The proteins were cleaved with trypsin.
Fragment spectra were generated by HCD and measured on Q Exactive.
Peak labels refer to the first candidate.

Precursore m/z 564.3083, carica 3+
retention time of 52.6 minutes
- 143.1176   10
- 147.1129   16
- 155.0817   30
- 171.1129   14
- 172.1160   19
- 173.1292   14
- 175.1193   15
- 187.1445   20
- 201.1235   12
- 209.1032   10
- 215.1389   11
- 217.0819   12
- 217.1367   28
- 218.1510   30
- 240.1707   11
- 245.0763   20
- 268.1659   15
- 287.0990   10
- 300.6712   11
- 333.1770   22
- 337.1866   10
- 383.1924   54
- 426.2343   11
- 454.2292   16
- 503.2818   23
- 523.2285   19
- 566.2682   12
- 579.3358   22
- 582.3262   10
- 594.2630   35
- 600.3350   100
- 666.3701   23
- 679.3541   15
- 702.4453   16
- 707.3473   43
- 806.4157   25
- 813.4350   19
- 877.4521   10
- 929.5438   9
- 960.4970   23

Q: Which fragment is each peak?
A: int(VA-CO) (143.1176), y1 (147.1129), int(PG) (155.0817), int(VA) (171.1129), int(TL-CO) (187.1445), y2-NH3 (201.1235), int(HA) (209.1032), int(TL) (215.1389), y2 (218.1510), int(LPG) (268.1659), b3 (287.0990), y6++ (300.6712), y3 (333.1770), int(PGID) (383.1924), int(PGIDA) (454.2292), y5 (503.2818), b5 (523.2285), a6 (566.2682), y6-H2O (582.3262), b6 (594.2630), y6 (600.3350), a7 (679.3541), b7 (707.3473), b8 (806.4157), b9 (877.4521), b10-H2O (960.4970)

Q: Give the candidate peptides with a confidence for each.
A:
#1 GNDVHALVATLPGIDAK (99%)

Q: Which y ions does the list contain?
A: y1, y2, y3, y5 and y6.